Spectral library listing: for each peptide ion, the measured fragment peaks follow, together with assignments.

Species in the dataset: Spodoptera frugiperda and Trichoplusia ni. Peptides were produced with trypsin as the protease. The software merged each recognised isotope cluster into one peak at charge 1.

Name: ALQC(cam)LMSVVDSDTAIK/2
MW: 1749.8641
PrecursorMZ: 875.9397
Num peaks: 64
110.072 311
120.081 198
129.102 573 y1-H2O
130.086 250 y1-NH3
133.043 260 imm C(cam)
136.076 237
146.092 246
147.113 481 y1
157.134 743 a2
175.119 142
185.129 592 b2
198.087 165
199.108 124
204.134 144
216.134 122
242.150 454 internal LQ
246.127 280 internal C(cam)L-CO
254.150 189
260.197 218 y2
268.129 220
272.069 240
274.122 323 internal C(cam)L
289.096 322 internal QC(cam)
305.182 291
311.171 156
313.187 516 b3
330.214 187
331.235 232 y3
345.159 241
359.138 269
371.229 175
375.151 150 internal SDTA
381.209 143
382.209 284
385.153 552
402.180 279 internal LQC(cam)
403.196 227
405.163 192 internal C(cam)LM
432.283 548 y4
456.191 124 b4-NH3
472.167 144
472.224 123
473.220 250 b4
474.235 296
481.255 134
490.178 205
509.252 151
516.193 121
547.309 121 y5
586.308 139
591.317 238
603.259 136
634.342 546 y6
749.367 557 y7
797.472 392
848.436 826 y8
885.506 175
947.504 437 y9
1034.536 999 y10
1165.577 907 y11
1278.660 374 y12
1379.778 321
1393.746 244
1438.690 326 y13
Estimated confidence: 0.99

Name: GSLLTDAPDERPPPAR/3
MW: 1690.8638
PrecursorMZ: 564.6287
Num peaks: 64
110.071 29
120.081 33
127.050 19 b2-H2O
129.102 30
136.076 53
141.066 16
145.061 23 b2
147.113 16
158.092 18 y1-NH3
159.076 28 internal DA-CO
173.128 32
175.119 222 y1
187.071 23 internal DA
187.144 19 internal LT-CO
199.180 58 internal LL-CO
212.139 26
213.087 25 internal PD
215.139 30 internal LT
217.081 55 internal TD
227.175 21 internal LL
240.134 342 b3-H2O
244.092 31
258.144 115 b3
269.124 28
281.124 18
286.151 32 internal ER
288.118 18 internal TDA
341.181 16
343.234 17 a4
371.225 23 b4
440.263 20 y4
481.202 23
498.228 18 internal PDER
520.287 24 y5-NH3
524.281 35
537.314 278 y5
569.267 42
623.353 32
693.414 131 y6
752.391 47
785.340 24
804.443 34 y7-H2O
805.430 20 y7-NH3
822.456 654 y7
849.502 17
860.426 16
920.457 44 y8-NH3
931.463 23
937.483 28 y8
940.452 22
974.504 23
1017.509 144 y9-NH3
1034.536 129 y9
1088.551 56 y10-NH3
1105.573 999 y10
1203.576 21 y11-NH3
1220.600 215 y11
1277.620 33
1303.632 27 y12-H2O
1321.646 500 y12
1331.631 47
1416.720 84 y13-H2O
1434.729 271 y13
1547.809 21 y14
Estimated confidence: 0.99